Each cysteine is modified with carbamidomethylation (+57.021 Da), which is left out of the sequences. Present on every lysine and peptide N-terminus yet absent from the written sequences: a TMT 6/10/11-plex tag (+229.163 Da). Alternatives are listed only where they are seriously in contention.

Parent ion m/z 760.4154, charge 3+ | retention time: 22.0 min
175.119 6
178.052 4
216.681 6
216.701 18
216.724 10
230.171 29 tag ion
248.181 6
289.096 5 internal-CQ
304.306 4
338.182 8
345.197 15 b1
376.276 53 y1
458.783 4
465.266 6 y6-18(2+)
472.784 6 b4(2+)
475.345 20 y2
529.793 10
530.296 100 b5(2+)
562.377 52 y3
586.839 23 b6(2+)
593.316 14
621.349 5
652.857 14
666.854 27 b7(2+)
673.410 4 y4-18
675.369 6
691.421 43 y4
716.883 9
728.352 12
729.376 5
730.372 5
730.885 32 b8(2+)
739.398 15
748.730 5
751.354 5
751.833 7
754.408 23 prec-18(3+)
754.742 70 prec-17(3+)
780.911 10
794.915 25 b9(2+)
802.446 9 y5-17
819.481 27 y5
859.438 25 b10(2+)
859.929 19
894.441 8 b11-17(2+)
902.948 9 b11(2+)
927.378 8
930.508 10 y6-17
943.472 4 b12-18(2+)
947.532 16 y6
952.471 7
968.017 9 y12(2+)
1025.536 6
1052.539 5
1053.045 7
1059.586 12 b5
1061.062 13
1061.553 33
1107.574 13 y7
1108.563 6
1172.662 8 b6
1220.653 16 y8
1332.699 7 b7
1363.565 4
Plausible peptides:
#1 DKNQDLCQQESVK [near certain]
Chemical formula: C87[13C]12H166N23[15N]3O32S
Intensity explained: 70%
Bond coverage: 10 of 12
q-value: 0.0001
Species: Rattus norvegicus

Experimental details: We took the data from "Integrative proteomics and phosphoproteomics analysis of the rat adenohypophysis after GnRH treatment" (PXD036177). Material from Rattus norvegicus was analysed. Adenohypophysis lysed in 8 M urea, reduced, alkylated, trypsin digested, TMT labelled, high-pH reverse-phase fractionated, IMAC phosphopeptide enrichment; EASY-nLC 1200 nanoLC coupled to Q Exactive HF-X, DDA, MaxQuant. Recorded for this sample: material: adenohypophysis; multiplexed conditions: negative control and GnRH (gonadorelin) treated. Peptides were generated by digestion with trypsin. Frag. method: HCD.